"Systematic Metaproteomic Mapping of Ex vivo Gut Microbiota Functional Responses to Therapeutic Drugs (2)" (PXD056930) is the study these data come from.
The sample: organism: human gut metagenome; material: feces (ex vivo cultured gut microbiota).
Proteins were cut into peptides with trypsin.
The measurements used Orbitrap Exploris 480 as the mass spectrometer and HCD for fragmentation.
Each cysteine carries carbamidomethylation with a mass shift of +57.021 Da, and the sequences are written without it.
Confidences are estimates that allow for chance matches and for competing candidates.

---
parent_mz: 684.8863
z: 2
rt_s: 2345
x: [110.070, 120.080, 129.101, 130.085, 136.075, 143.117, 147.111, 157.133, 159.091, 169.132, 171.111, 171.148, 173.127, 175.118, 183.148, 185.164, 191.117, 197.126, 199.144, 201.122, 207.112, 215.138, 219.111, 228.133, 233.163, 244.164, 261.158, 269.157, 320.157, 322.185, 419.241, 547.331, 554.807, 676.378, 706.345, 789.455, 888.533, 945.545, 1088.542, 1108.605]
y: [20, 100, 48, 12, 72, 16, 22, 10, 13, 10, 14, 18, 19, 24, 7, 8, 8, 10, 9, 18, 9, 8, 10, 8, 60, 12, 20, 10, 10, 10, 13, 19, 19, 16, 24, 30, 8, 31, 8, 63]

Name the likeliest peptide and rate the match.
FIYGVLEKPFR
Conf.: 99%
Other candidates: none

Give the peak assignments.
imm. F	120.080
imm. Y	136.075
y1	175.118
a2	233.163
b2	261.158
internal YGV	320.157
y2	322.185
y3	419.241
y4	547.331
y9++	554.807
y5	676.378
y6	789.455
y7	888.533
y8	945.545
y9	1108.605

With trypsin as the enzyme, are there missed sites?
None were missed.

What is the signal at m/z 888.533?
The peak at m/z 888.533 is the ion y7, which here means the last 7 residues (VLEKPFR), charge 1+.